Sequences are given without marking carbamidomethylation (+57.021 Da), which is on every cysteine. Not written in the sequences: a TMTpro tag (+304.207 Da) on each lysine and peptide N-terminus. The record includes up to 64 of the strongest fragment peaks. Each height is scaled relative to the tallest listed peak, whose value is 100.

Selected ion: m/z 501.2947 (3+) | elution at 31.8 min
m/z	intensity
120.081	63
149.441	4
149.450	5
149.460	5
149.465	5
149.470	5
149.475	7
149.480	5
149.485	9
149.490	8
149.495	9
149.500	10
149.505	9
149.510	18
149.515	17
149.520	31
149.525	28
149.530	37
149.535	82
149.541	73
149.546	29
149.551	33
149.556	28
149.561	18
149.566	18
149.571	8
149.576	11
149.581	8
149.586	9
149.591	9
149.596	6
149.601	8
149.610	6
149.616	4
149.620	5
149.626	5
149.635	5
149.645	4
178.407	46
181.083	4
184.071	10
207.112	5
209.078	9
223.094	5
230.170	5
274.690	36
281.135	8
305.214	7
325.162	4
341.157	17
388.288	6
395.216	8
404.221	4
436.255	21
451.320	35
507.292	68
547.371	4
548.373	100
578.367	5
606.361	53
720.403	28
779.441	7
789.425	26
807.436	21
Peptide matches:
1. MAVNSFPK | 0.99
Mods: only the fixed ones; Error: +0.2 ppm; Organism: Homo sapiens; Neutral mass: 1500.862 Da; Residues whose order the peaks leave open: none
Annotation:
y2: 548.373
b2: 507.292
Imm-F: 120.081
b3: 606.361
y2(2+): 274.690
y1: 451.320
b4: 720.403
b5-H2O: 789.425
b1: 436.255
b5: 807.436
a5: 779.441
tag ion: 305.214
a3: 578.367

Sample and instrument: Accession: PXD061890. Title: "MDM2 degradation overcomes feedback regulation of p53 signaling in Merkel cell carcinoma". Biological source: Homo sapiens. Cleavage enzyme: trypsin. Acquired on Orbitrap Fusion Lumos with HCD.